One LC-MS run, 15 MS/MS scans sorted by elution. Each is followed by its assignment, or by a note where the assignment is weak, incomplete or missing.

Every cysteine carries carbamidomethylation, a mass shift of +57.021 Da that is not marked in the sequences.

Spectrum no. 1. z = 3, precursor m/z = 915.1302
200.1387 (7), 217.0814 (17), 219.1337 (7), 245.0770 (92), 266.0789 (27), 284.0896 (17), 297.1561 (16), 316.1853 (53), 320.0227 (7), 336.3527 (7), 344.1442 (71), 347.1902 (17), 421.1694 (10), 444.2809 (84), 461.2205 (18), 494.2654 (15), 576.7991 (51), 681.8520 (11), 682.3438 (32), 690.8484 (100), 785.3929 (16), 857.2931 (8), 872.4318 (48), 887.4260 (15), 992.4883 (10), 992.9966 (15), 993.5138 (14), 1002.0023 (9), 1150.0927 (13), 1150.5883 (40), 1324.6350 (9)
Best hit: DEVVPAQPTSEHKGGKQEPSQPVPSL as its M+2 isotope, 60%
Neutral mass: 2742.369 Da (M+2 peak)
Labelled peaks:
mz,ion
217.0814,a(2)
219.1337,y(2)
245.0770,b(2)
297.1561,int. PAQ
316.1853,y(3)
344.1442,b(3)
992.9966,y(19)-H2O++
993.5138,y(19)-NH3++
1002.0023,y(19)++
1150.0927,y(22)++
1150.5883,y(22)++ isotope

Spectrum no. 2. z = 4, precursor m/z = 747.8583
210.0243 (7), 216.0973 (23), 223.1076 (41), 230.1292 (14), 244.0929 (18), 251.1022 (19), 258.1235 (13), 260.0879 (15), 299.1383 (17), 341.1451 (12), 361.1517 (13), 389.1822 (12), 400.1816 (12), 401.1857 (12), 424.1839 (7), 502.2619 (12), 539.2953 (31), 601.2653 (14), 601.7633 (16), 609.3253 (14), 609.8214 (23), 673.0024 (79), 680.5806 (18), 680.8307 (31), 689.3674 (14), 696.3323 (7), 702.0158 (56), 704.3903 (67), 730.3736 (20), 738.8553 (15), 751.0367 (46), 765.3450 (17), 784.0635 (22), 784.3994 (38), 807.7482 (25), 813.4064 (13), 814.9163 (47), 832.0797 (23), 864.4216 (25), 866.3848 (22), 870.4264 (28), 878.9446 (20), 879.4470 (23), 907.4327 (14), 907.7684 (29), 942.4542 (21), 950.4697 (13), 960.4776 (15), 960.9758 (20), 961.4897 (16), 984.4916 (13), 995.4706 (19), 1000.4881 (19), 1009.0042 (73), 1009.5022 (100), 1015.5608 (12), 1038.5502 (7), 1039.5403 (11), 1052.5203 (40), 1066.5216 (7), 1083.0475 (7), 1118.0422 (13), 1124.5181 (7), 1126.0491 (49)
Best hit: YSQDGSVFSPYQHNGKDVIFTGNRDR as its M+1 isotope, 90%
Theoretical neutral mass: 2986.3958 Da; Neutral mass: 2987.404 Da (M+1 peak)
Labelled peaks:
mz,ion
216.0973,int. SQ
223.1076,a(2)
244.0929,int. QD
251.1022,b(2)
260.0879,int. DGS
361.1517,b(3)-H2O
389.1822,int. PYQ
539.2953,y(9)++
673.0024,y(17)+++
689.3674,y(12)++
702.0158,y(18)+++
751.0367,y(19)+++
784.0635,y(20)+++
784.3994,y(20)+++ isotope
814.9163,y(14)++
832.0797,y(22)+++
870.4264,y(23)+++
878.9446,y(15)++
879.4470,y(15)++ isotope
960.4776,y(16)++
960.9758,y(16)++ isotope
961.4897,y(8)-NH3
1000.4881,y(17)-NH3++
1009.0042,y(17)++
1009.5022,y(17)++ isotope
1052.5203,y(18)++
1126.0491,y(19)++

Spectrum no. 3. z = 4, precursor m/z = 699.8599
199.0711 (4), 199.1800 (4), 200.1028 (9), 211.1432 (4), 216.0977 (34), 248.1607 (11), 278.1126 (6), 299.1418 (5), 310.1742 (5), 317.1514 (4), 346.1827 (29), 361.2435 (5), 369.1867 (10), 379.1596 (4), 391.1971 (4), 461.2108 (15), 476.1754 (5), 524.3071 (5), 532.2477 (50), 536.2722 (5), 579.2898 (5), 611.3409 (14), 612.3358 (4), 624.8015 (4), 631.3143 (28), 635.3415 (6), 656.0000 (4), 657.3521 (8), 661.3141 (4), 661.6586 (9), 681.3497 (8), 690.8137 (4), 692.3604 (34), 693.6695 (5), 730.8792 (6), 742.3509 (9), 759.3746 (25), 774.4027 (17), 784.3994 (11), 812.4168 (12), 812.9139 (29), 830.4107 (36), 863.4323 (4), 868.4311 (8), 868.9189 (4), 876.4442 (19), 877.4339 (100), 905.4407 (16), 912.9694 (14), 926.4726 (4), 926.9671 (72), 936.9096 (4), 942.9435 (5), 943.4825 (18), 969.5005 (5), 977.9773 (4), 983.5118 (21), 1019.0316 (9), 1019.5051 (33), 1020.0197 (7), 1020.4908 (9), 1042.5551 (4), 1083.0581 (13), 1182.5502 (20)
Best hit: RPDGNYSRPILNPSGEVIAQVADGNR as its M+1 isotope, 99%
Theoretical neutral mass: 2794.4111 Da; Neutral mass: 2795.410 Da (M+1 peak)
Labelled peaks:
mz,ion
200.1028,int. AQ
211.1432,int. PI
278.1126,int. NY
346.1827,y(3)
369.1867,b(3)
461.2108,y(4)
532.2477,y(5)
631.3143,y(6)
635.3415,b(11)++
692.3604,b(12)++
742.3509,y(7)-NH3
759.3746,y(7)
784.3994,b(14)++
812.9139,b(15)++
830.4107,y(8)
868.4311,b(16)-H2O++
868.9189,b(16)-NH3++
877.4339,b(16)++
926.4726,y(9)-NH3
926.9671,b(17)++
983.5118,b(18)++
1019.0316,b(19)++
1042.5551,y(10)
1083.0581,b(20)++

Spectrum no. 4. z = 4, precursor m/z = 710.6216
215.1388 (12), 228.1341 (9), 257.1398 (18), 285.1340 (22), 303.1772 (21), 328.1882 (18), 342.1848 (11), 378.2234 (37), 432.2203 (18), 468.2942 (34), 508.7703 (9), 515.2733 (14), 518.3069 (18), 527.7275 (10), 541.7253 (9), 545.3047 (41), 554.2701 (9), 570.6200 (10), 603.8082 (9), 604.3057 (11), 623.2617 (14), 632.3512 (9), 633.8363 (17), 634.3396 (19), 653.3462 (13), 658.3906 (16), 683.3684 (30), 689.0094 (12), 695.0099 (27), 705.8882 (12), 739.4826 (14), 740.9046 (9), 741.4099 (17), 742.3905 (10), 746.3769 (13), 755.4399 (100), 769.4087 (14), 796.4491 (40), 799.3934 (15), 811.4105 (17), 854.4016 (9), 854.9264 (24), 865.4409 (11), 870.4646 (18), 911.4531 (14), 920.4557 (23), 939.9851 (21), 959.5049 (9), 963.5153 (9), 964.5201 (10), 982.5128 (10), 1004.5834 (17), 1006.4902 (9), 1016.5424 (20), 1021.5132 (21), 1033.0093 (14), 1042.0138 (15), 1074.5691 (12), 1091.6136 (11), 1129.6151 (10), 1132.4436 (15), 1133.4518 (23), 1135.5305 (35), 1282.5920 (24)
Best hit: MLRNPALYGISHDEIEKDPLLEQR as its M+2 isotope, 99%
Theoretical neutral mass: 2836.4542 Da; Neutral mass: 2838.457 Da (M+2 peak)
Labelled peaks:
mz,ion
303.1772,y(2)
342.1848,b(6)++
378.2234,y(6)++
432.2203,y(3)
508.7703,b(9)++
515.2733,b(4)
545.3047,y(4)
658.3906,y(5)
683.3684,b(6)
695.0099,b(18)+++
755.4399,y(6)
796.4491,b(7)
799.3934,b(14)++
811.4105,y(13)++
854.9264,y(14)++
870.4646,y(7)
920.4557,b(16)++
939.9851,y(16)++
959.5049,b(8)
1016.5424,b(9)
1021.5132,y(17)++
1033.0093,b(18)-H2O++
1042.0138,b(18)++
1129.6151,b(10)

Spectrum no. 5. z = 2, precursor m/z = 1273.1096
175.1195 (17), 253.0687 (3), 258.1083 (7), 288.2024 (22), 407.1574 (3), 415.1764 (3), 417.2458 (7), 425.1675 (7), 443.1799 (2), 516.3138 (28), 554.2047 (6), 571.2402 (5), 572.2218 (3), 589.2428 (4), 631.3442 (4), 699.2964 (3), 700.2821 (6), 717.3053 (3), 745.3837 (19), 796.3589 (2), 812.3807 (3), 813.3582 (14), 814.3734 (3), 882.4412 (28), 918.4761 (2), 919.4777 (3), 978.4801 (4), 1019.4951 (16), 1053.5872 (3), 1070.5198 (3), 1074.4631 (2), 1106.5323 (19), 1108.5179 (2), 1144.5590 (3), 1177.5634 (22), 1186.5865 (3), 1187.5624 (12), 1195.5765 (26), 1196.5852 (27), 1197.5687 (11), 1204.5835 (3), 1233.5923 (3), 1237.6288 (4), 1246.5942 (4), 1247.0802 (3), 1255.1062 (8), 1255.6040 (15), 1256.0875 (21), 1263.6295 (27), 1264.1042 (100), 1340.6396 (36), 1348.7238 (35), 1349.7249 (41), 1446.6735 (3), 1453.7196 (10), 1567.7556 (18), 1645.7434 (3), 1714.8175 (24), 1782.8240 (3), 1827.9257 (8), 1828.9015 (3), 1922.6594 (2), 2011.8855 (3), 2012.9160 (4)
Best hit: QETTEQLFNIYASHHNDVEIR as its M+1 isotope, 99%
Theoretical neutral mass: 2543.2041 Da; Neutral mass: 2544.205 Da (M+1 peak)
Labelled peaks:
mz,ion
175.1195,y(1)
258.1083,b(2)
288.2024,y(2)
417.2458,y(3)
443.1799,b(4)-NH3
516.3138,y(4)
571.2402,b(5)-H2O
572.2218,b(5)-NH3
589.2428,b(5)
631.3442,y(5)
699.2964,b(6)-H2O
700.2821,b(6)-NH3
717.3053,b(6)
745.3837,y(6)
812.3807,b(7)-H2O
813.3582,b(7)-NH3
882.4412,y(7)
978.4801,y(16)++
1019.4951,y(8)
1074.4631,b(9)-NH3
1106.5323,y(9)
1177.5634,y(10)
1186.5865,b(10)-H2O
1187.5624,b(10)-NH3
1204.5835,b(10)
1264.1042,precursor-NH3++
1340.6396,y(11)
1453.7196,y(12)
1567.7556,y(13)
1645.7434,b(14)-NH3
1714.8175,y(14)
1782.8240,b(15)-NH3
1827.9257,y(15)
2011.8855,b(17)-NH3

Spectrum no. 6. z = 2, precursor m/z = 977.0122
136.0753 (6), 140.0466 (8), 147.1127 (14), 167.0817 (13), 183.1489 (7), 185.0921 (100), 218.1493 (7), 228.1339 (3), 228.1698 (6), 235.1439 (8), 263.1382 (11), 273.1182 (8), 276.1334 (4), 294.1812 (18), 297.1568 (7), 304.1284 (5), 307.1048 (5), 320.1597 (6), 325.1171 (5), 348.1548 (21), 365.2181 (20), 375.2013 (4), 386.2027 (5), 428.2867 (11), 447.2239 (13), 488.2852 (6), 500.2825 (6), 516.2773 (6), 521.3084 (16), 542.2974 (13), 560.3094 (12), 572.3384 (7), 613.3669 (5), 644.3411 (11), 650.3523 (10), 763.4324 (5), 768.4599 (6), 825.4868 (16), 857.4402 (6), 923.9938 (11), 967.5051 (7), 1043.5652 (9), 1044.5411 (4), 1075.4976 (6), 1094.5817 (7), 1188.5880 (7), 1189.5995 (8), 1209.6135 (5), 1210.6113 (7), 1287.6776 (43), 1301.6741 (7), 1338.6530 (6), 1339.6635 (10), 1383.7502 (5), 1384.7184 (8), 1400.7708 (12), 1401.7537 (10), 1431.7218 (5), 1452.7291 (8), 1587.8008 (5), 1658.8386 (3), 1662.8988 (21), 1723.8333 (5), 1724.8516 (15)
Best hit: KVSGGALEDSMLIEGVAFK as its M+2 isotope, 99%
Theoretical neutral mass: 1950.0132 Da; Neutral mass: 1952.010 Da (M+2 peak)
Labelled peaks:
mz,ion
147.1127,y(1)
228.1339,int. GVA
228.1698,b(2)
273.1182,int. SGGA
294.1812,y(2)
365.2181,y(3)
375.2013,int. GVAF
500.2825,b(6)
521.3084,y(5)
613.3669,b(7)
650.3523,y(6)
763.4324,y(7)
857.4402,b(9)
967.5051,precursor-NH3++
1075.4976,b(11)
1094.5817,y(10)
1188.5880,b(12)
1189.5995,b(12) isotope
1209.6135,y(11)
1210.6113,y(11) isotope
1301.6741,b(13)
1338.6530,y(12)
1339.6635,y(12) isotope
1723.8333,y(17)

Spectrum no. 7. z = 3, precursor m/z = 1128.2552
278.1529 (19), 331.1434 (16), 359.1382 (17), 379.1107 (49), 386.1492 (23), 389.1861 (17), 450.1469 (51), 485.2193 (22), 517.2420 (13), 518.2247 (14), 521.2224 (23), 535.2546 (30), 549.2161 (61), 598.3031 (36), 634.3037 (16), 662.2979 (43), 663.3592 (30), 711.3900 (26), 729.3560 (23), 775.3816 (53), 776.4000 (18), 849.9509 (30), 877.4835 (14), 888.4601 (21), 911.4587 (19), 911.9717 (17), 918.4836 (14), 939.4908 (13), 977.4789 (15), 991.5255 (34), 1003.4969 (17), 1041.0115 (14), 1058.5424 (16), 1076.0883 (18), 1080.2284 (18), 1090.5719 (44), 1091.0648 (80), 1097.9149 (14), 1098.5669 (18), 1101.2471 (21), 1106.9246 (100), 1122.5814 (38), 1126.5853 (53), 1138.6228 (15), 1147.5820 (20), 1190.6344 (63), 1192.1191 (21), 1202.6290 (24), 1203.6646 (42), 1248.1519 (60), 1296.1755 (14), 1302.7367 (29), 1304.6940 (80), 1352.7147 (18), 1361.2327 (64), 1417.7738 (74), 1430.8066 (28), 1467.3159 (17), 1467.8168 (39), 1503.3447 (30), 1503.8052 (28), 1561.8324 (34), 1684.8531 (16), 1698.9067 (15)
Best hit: M[Oxidation]ACAVLLLDKAPTFHHMQVLVNTVK[Methyl]QEMK, 75%
Neutral mass: 3381.744 Da
Labelled peaks:
mz,ion
278.1529,y(2)
331.1434,int. CAV
379.1107,b(3)
386.1492,b(4)-CH4SO
389.1861,y(3)-H2O
450.1469,b(4)
485.2193,b(5)-CH4SO
517.2420,y(4)-H2O
518.2247,y(4)-NH3
521.2224,a(5)
535.2546,y(4)
549.2161,b(5)
598.3031,b(6)-CH4SO
634.3037,a(6)
662.2979,b(6)
711.3900,b(7)-CH4SO
775.3816,b(7)
849.9509,y(14)++
877.4835,y(7)
888.4601,b(8)
911.4587,b(16)++
918.4836,y(15)++
939.4908,b(9)-CH4SO
991.5255,y(8)
1003.4969,b(9)
1041.0115,b(18)++
1091.0648,y(18)++
1106.9246,precursor-CH4SO+++
1122.5814,precursor-NH3+++
1126.5853,y(19)++
1138.6228,b(11)-CH4SO
1190.6344,y(20)++
1202.6290,b(11)
1203.6646,y(10)
1248.1519,y(21)++
1296.1755,y(22)-NH3++
1302.7367,y(11)
1304.6940,y(22)++
1352.7147,y(23)-NH3++
1361.2327,y(23)++
1417.7738,y(24)++
1430.8066,y(12)
1467.3159,y(25)++
1467.8168,y(25)++ isotope
1561.8324,y(13)
1684.8531,b(15)
1698.9067,y(14)

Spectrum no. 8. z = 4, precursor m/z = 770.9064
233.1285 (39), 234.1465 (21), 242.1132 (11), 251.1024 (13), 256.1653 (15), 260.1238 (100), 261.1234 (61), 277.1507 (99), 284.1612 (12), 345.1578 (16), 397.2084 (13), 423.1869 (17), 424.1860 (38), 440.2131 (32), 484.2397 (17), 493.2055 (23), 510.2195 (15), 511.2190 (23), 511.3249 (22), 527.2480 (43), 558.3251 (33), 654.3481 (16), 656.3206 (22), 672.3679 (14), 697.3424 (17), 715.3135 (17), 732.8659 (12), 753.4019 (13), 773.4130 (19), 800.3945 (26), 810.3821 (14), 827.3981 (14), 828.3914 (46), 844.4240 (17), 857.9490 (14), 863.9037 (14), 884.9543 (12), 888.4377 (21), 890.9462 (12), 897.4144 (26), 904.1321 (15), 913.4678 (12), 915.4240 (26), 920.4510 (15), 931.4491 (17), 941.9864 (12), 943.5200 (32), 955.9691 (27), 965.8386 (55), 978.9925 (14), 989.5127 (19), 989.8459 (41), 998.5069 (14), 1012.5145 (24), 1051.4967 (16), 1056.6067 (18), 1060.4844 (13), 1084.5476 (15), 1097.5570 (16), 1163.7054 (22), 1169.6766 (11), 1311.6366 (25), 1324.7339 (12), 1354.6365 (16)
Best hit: IASVIARDEGWLAEHMMILGLTNPEGKK as its M+1 isotope, 90%
Theoretical neutral mass: 3078.5994 Da; Neutral mass: 3079.596 Da (M+1 peak)
Labelled peaks:
mz,ion
558.3251,y(5)
654.3481,y(6)-H2O
672.3679,y(6)
773.4130,y(7)
884.9543,y(16)++
943.5200,y(9)
955.9691,b(17)++
965.8386,y(26)+++
989.5127,y(27)+++
989.8459,y(27)+++ isotope
1012.5145,b(18)++
1056.6067,y(10)
1097.5570,b(20)++
1169.6766,y(11)

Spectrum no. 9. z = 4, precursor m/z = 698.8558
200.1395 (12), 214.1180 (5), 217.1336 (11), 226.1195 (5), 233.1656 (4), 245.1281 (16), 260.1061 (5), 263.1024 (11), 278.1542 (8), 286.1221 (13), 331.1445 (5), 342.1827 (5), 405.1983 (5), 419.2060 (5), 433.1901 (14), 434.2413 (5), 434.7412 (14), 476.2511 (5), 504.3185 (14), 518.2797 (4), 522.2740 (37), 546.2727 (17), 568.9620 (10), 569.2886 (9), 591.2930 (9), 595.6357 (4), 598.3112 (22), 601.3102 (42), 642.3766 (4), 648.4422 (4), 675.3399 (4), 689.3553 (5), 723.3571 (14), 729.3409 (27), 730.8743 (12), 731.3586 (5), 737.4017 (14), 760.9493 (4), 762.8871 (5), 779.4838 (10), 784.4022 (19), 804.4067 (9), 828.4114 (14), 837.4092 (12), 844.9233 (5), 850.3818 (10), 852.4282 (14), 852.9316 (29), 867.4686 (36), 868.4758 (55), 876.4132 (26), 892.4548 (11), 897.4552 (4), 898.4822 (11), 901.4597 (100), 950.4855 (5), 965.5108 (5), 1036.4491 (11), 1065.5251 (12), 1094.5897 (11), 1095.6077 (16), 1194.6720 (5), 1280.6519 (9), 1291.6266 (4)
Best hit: IGMAAPGMFLPPFIMNHLDSKPFMK as its M+2 isotope, 99%
Theoretical neutral mass: 2789.3929 Da; Neutral mass: 2791.394 Da (M+2 peak)
Labelled peaks:
mz,ion
217.1336,int. PF-CO
226.1195,int. APG
245.1281,int. PF
260.1061,int. GMA
278.1542,y(2)
286.1221,int. PGM
331.1445,int. GMAA
342.1827,int. PPF
433.1901,int. PGMF
522.2740,y(4)
546.2727,int. PGMFL
568.9620,y(14)+++
601.3102,y(15)+++
729.3409,b(8)
730.8743,y(12)++
737.4017,y(6)
804.4067,y(13)++
852.4282,y(7)
852.9316,y(14)++
876.4132,b(9)
892.4548,y(15)-H2O++
901.4597,y(15)++
965.5108,y(8)

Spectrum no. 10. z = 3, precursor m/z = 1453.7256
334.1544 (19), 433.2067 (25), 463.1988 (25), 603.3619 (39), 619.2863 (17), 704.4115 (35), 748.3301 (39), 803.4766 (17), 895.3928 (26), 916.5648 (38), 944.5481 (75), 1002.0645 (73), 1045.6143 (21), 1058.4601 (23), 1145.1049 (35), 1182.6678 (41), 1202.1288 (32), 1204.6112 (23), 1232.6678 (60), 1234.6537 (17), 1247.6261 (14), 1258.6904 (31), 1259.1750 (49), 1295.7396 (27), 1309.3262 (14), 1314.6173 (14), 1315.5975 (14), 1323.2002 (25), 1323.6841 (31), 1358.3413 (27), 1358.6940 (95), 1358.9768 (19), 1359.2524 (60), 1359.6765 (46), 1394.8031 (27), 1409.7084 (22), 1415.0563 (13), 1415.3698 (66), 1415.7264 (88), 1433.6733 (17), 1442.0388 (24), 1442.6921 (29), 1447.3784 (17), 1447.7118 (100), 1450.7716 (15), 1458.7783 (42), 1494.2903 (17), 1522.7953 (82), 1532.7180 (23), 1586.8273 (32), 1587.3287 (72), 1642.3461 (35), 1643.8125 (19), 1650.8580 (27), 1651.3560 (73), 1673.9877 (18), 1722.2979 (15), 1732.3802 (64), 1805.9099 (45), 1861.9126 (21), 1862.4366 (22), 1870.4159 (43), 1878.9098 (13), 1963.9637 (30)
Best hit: DGIFWEFYQQGASIAELNGNDDRHTVVLHELVTPIFAR as its M+1 isotope, 99%
Theoretical neutral mass: 4357.1556 Da; Neutral mass: 4358.155 Da (M+1 peak)
Labelled peaks:
mz,ion
334.1544,int. FW
433.2067,b(4)
463.1988,int. FWE
603.3619,y(5)
619.2863,b(5)
704.4115,y(6)
748.3301,b(6)
803.4766,y(7)
895.3928,b(7)
916.5648,y(8)
944.5481,y(16)++
1002.0645,y(17)++
1045.6143,y(9)
1058.4601,b(8)
1145.1049,y(20)++
1182.6678,y(10)
1202.1288,y(21)++
1258.6904,y(22)++
1295.7396,y(11)
1323.2002,y(23)++
1358.3413,y(35)+++
1358.6940,y(24)++
1394.8031,y(12)
1415.0563,y(37)+++
1447.3784,precursor-H2O+++
1447.7118,precursor-NH3+++
1458.7783,y(26)++
1494.2903,y(27)++
1522.7953,y(28)++
1586.8273,y(29)++
1587.3287,y(29)++ isotope
1642.3461,y(30)-NH3++
1650.8580,y(30)++
1651.3560,y(30)++ isotope
1732.3802,y(31)++
1805.9099,y(32)++
1861.9126,y(33)-NH3++
1870.4159,y(33)++

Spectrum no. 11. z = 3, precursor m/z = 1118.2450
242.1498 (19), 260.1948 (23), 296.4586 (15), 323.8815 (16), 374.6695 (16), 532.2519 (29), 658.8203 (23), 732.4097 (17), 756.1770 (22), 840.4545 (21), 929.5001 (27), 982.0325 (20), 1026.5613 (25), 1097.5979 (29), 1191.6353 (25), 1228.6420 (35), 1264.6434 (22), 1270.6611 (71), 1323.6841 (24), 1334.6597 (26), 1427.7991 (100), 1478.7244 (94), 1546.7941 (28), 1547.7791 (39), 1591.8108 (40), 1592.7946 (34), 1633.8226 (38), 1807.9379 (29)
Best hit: [Carbamyl]-SYGQRSNQVASLVISKLSYMAYYNNLVLK, 35%
Neutral mass: 3351.713 Da
Labelled peaks:
mz,ion
260.1948,y(2)
532.2519,b(9)++
658.8203,b(12)-H2O++
929.5001,b(17)-NH3++
1026.5613,y(8)
1097.5979,y(9)
1228.6420,y(10)
1334.6597,b(12)
1478.7244,y(12)
1546.7941,b(14)
1591.8108,y(13)
1633.8226,b(15)

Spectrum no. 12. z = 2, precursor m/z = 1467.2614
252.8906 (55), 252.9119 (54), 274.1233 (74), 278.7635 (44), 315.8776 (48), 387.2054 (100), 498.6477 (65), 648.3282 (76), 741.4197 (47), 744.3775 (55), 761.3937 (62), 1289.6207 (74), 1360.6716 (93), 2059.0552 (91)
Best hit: LCLLFNIGALESQIASAQNLQTDDGLK as its M+1 isotope, 90%
Theoretical neutral mass: 2931.5012 Da; Neutral mass: 2932.508 Da (M+1 peak)
Labelled peaks:
mz,ion
274.1233,b(2)
387.2054,b(3)
648.3282,y(6)
744.3775,b(6)-NH3
761.3937,b(6)
1289.6207,y(12)
1360.6716,y(13)
2059.0552,y(20)

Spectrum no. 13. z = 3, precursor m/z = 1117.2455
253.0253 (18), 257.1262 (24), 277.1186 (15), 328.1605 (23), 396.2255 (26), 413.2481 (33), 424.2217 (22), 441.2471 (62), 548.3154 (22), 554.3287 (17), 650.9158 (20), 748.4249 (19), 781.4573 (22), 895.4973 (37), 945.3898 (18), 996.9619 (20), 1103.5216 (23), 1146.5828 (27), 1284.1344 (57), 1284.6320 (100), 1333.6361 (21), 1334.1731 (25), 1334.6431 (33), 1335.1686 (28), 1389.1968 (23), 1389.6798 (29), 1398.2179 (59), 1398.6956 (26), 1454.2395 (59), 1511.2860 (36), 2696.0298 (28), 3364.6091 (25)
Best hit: AGAQILQVFESHGGLLGHDMFMLFSLPYLR as its M+2 isotope, 60%
Neutral mass: 3348.715 Da (M+2 peak)
Labelled peaks:
mz,ion
257.1262,int. GAQ
328.1605,b(4)
413.2481,a(5)
424.2217,b(5)-NH3
441.2471,b(5)
548.3154,y(4)
554.3287,b(6)
748.4249,y(6)
781.4573,b(8)
895.4973,y(7)
1284.1344,y(22)++
1284.6320,y(22)++ isotope
1335.1686,b(25)-H2O++
1389.1968,y(24)-NH3++
1454.2395,y(25)++

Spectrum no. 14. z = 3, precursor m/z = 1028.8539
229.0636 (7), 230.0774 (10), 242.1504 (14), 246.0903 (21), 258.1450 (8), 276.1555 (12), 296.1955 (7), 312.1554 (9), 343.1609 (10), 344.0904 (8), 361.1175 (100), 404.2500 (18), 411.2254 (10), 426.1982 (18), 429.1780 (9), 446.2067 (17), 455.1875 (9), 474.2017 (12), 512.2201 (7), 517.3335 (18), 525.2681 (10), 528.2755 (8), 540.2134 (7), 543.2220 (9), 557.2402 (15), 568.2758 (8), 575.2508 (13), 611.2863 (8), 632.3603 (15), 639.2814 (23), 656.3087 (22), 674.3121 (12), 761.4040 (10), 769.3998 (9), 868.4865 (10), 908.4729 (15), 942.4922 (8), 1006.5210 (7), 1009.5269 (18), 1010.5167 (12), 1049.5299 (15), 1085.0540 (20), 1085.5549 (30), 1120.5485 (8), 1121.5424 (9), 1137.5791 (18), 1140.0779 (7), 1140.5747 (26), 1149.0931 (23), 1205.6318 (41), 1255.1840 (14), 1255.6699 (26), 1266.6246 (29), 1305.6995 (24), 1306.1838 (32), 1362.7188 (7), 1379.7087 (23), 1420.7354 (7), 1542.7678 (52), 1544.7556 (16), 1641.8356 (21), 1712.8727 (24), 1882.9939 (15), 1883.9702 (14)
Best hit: MNDLTVIQASQGLAVYLEQTFEDIKEK as its M+1 isotope, 80%
Neutral mass: 3083.540 Da (M+1 peak)
Labelled peaks:
mz,ion
229.0636,b(2)-NH3
230.0774,int. ND
242.1504,int. IQ
246.0903,b(2)
258.1450,y(2)-H2O
276.1555,y(2)
343.1609,int. NDL
344.0904,b(3)-NH3
361.1175,b(3)
404.2500,y(3)
446.2067,a(4)
474.2017,b(4)
517.3335,y(4)
557.2402,b(5)-H2O
575.2508,b(5)
632.3603,y(5)
656.3087,b(6)-H2O
674.3121,b(6)
761.4040,y(6)
769.3998,b(7)-H2O
908.4729,y(7)
1009.5269,y(8)
1049.5299,y(18)++
1085.0540,y(19)++
1085.5549,y(19)++ isotope
1120.5485,y(9)-NH3
1121.5424,y(9)-NH3 isotope
1137.5791,y(9)
1140.0779,y(20)-H2O++
1140.5747,y(20)-NH3++
1149.0931,y(20)++
1205.6318,y(21)++
1266.6246,y(10)
1305.6995,y(23)++
1379.7087,y(11)
1542.7678,y(12)
1641.8356,y(13)
1712.8727,y(14)
1882.9939,y(16)

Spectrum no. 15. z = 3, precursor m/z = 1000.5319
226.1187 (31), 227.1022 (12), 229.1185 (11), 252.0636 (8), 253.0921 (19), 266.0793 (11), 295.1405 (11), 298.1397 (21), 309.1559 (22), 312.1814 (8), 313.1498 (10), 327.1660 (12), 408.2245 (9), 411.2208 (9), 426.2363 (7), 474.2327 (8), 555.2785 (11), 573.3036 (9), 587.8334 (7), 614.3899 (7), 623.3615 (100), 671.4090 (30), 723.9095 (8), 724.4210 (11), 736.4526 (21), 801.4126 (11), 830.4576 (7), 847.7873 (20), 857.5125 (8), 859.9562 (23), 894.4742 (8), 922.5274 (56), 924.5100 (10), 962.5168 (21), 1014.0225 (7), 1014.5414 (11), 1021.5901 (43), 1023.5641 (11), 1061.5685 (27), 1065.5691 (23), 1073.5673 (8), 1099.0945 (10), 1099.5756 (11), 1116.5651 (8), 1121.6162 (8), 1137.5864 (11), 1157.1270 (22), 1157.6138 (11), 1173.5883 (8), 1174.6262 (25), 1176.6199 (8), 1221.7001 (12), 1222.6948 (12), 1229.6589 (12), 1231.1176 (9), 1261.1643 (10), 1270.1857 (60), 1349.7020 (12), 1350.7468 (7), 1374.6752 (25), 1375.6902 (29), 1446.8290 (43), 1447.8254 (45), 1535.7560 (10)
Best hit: IDPTQFVYWLSAEPQSIVWLPTLHR as its M+3 isotope, 90%
Theoretical neutral mass: 2995.5596 Da; Neutral mass: 2998.574 Da (M+3 peak)
Labelled peaks:
mz,ion
229.1185,b(2)
295.1405,int. PQS-H2O
298.1397,int. AEP
309.1559,int. PTQ-H2O
312.1814,y(2)
313.1498,int. PQS
327.1660,int. PTQ
426.2363,int. PQSI
474.2327,int. PTQF
555.2785,b(5)
573.3036,int. PTQFV
623.3615,y(5)
723.9095,y(12)++
736.4526,y(6)
801.4126,b(7)
922.5274,y(7)
1021.5901,y(8)
1221.7001,y(10)
1222.6948,y(10) isotope
1446.8290,y(12)
1447.8254,y(12) isotope

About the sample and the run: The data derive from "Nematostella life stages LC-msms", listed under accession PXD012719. The sample was sourced from Nematostella vectensis. Proteins were proteolysed with trypsin. Data were collected with HCD fragmentation on Q Exactive.